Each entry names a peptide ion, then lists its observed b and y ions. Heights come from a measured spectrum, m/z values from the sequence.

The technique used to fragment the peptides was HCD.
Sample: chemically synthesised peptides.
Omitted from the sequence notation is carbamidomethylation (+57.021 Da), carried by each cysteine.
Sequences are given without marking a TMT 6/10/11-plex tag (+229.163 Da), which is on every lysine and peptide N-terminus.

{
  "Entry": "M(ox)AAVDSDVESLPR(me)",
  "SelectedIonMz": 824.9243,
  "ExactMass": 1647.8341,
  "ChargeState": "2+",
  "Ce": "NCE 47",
  "mz_array": [189.135, 286.187, 377.206, 399.271, 448.243, 486.303, 519.280, 615.346, 618.348, 714.414, 733.375, 820.407, 829.441, 916.473, 935.434, 1031.500, 1130.569, 1201.606, 1272.643],
  "intensity_array": [100, 94, 29, 20, 22, 80, 26, 12, 13, 82, 9, 3, 13, 44, 24, 7, 4, 11, 11],
  "ann": ["y1", "y2", "b1", "y3", "b2", "y4", "b3", "y5", "b4", "y6", "b5", "b6", "y7", "y8", "b7", "y9", "y10", "y11", "y12"]
}

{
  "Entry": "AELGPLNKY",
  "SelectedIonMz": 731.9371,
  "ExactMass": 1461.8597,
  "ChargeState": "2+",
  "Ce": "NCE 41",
  "mz_array": [301.207, 430.250, 539.339, 543.334, 600.355, 653.382, 697.408, 766.466, 810.492, 863.519, 920.540, 924.535, 1033.624, 1162.667],
  "intensity_array": [39, 100, 26, 32, 49, 25, 7, 4, 10, 21, 28, 15, 10, 8],
  "ann": ["b1", "b2", "y2", "b3", "b4", "y3", "b5", "y4", "b6", "y5", "y6", "b7", "y7", "y8"]
}

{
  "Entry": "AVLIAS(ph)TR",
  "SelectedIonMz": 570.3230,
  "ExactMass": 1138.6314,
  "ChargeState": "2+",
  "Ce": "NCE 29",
  "mz_array": [175.119, 276.167, 301.207, 400.276, 513.360, 626.444, 697.481],
  "intensity_array": [37, 100, 23, 25, 29, 27, 10],
  "ann": ["y1", "y2", "b1", "b2", "b3", "b4", "b5"]
}

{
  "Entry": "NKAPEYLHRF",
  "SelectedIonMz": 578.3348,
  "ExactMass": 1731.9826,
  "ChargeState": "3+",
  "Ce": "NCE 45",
  "mz_array": [322.187, 344.213, 351.239, 386.758, 459.246, 499.805, 572.330, 581.337, 637.879, 706.409, 735.394, 864.436, 961.489, 998.604, 1032.526],
  "intensity_array": [10, 26, 37, 29, 18, 100, 6, 52, 13, 10, 17, 6, 25, 6, 12],
  "ann": ["y2", "b1", "b2(2+)", "b3(2+)", "y3", "b5(2+)", "y4", "b6(2+)", "b7(2+)", "b8(2+)", "y5", "y6", "y7", "b5", "y8"]
}

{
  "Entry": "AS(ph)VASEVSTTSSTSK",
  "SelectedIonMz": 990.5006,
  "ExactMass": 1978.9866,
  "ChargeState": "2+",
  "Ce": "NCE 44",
  "mz_array": [301.207, 376.276, 463.308, 468.206, 564.355, 638.311, 651.387, 738.419, 839.467, 940.515, 1027.547, 1126.615],
  "intensity_array": [71, 100, 44, 6, 19, 5, 18, 26, 14, 9, 10, 8],
  "ann": ["b1", "y1", "y2", "b2", "y3", "b4", "y4", "y5", "y6", "y7", "y8", "y9"]
}

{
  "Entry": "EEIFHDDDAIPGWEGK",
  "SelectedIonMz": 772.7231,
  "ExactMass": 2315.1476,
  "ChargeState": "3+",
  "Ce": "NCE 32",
  "mz_array": [376.276, 433.297, 443.237, 451.750, 488.255, 500.750, 508.292, 558.264, 562.340, 601.339, 615.777, 651.296, 707.838, 748.408, 805.441, 885.467, 902.493, 1000.494, 1015.577, 1115.521, 1230.548, 1301.585, 1414.669],
  "intensity_array": [4, 22, 7, 26, 4, 11, 1, 12, 16, 8, 100, 81, 7, 22, 13, 4, 73, 2, 2, 1, 4, 7, 6],
  "ann": ["y1", "y2", "b5(2+)", "y6(2+)", "b2", "b6(2+)", "y7(2+)", "b7(2+)", "y3", "b3", "b8(2+)", "b9(2+)", "b10(2+)", "b4", "y5", "b5", "y6", "b6", "y7", "b7", "b8", "b9", "b10"]
}

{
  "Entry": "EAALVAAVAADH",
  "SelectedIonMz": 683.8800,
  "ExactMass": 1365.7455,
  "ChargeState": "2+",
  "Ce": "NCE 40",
  "mz_array": [156.077, 271.104, 342.141, 359.213, 413.178, 430.250, 501.287, 512.246, 614.371, 713.440, 784.477, 855.514, 954.582, 1025.619],
  "intensity_array": [100, 30, 10, 15, 11, 18, 55, 1, 83, 53, 46, 30, 5, 1],
  "ann": ["y1", "y2", "y3", "b1", "y4", "b2", "b3", "y5", "b4", "b5", "b6", "b7", "b8", "b9"]
}

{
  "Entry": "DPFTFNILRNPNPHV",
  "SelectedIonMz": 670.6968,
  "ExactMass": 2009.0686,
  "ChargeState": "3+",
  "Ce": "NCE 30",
  "mz_array": [255.145, 345.197, 352.198, 563.294, 589.318, 667.377, 677.337, 690.366, 724.398, 772.925, 829.946, 833.438, 837.434, 878.473, 946.522, 951.477, 1059.606, 1064.561],
  "intensity_array": [6, 10, 23, 3, 4, 7, 1, 7, 19, 2, 100, 7, 4, 3, 4, 6, 1, 1],
  "ann": ["y2", "b1", "y3", "y5", "b3", "b9(2+)", "y6", "b4", "b10(2+)", "b11(2+)", "b12(2+)", "y7", "b5", "b13(2+)", "y8", "b6", "y9", "b7"]
}

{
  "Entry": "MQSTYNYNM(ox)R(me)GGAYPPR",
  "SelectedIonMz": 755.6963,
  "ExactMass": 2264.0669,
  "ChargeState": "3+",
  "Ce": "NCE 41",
  "mz_array": [175.119, 272.172, 361.211, 369.224, 444.246, 489.269, 532.288, 576.301, 603.325, 660.346, 677.349, 717.368, 840.412, 867.401, 954.455, 1117.519, 1231.562],
  "intensity_array": [100, 15, 99, 60, 29, 80, 17, 55, 9, 30, 97, 59, 53, 9, 100, 19, 26],
  "ann": ["y1", "y2", "b1", "y3", "y8(2+)", "b2", "y4", "b3", "y5", "y6", "b4", "y7", "b5", "b13(2+)", "b6", "b7", "b8"]
}

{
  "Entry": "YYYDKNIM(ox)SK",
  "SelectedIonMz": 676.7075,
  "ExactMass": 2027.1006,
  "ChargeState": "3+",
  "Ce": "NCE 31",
  "mz_array": [393.234, 597.868, 653.348, 655.381, 709.890, 818.444, 834.387],
  "intensity_array": [1, 4, 2, 100, 2, 1, 4],
  "ann": ["b1", "y6(2+)", "b6(2+)", "y7(2+)", "b7(2+)", "y9(2+)", "b4"]
}

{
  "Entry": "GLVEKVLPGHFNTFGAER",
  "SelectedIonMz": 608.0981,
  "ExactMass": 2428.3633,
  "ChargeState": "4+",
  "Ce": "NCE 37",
  "mz_array": [175.119, 287.192, 304.162, 375.199, 400.276, 432.220, 493.326, 496.982, 499.344, 539.757, 542.860, 546.004, 579.289, 584.019, 599.402, 616.794, 617.701, 628.387, 647.929, 676.439, 680.336, 685.731, 744.969, 752.424, 794.379, 941.448, 1135.528, 1197.797, 1232.581],
  "intensity_array": [21, 2, 2, 2, 6, 18, 36, 15, 5, 7, 60, 5, 18, 9, 100, 5, 2, 3, 4, 76, 17, 2, 9, 1, 27, 16, 2, 1, 4],
  "ann": ["y1", "b1", "y2", "y3", "b2", "y4", "b5(2+)", "b10(3+)", "b3", "y9(2+)", "b6(2+)", "b11(3+)", "y5", "b12(3+)", "b7(2+)", "y11(2+)", "b13(3+)", "b4", "b8(2+)", "b9(2+)", "y6", "b15(3+)", "b10(2+)", "b17(3+)", "y7", "y8", "y10", "b7", "y11"]
}

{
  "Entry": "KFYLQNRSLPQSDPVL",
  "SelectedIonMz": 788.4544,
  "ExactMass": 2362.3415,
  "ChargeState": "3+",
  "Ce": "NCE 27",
  "mz_array": [132.102, 231.170, 328.223, 443.250, 449.284, 505.826, 569.855, 704.927, 748.443, 755.393, 804.985, 917.541, 961.057, 1018.570, 1067.096, 1116.631],
  "intensity_array": [2, 4, 30, 4, 6, 4, 2, 4, 4, 9, 28, 13, 9, 100, 2, 6],
  "ann": ["y1", "y2", "y3", "y4", "b3(2+)", "b4(2+)", "b5(2+)", "b7(2+)", "b8(2+)", "y7", "b9(2+)", "b11(2+)", "b12(2+)", "b13(2+)", "b14(2+)", "b15(2+)"]
}

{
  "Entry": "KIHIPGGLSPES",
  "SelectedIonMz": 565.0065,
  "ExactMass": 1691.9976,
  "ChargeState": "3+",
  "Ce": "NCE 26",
  "mz_array": [106.050, 235.092, 332.145, 419.177, 419.289, 475.831, 552.868, 581.379, 637.921, 681.437, 743.357, 794.485, 837.571, 950.655],
  "intensity_array": [6, 2, 76, 8, 11, 41, 3, 16, 41, 100, 1, 6, 3, 9],
  "ann": ["y1", "y2", "y3", "y4", "b3(2+)", "b4(2+)", "b6(2+)", "b7(2+)", "b8(2+)", "b9(2+)", "y8", "b11(2+)", "b3", "b4"]
}

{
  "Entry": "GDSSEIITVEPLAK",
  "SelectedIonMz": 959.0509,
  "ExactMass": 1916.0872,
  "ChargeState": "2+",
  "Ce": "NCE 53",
  "mz_array": [287.192, 376.276, 402.219, 447.313, 489.251, 560.397, 576.283, 657.450, 705.325, 818.409, 931.493, 1032.541],
  "intensity_array": [11, 18, 53, 15, 22, 2, 33, 8, 100, 25, 6, 2],
  "ann": ["b1", "y1", "b2", "y2", "b3", "y3", "b4", "y4", "b5", "b6", "b7", "b8"]
}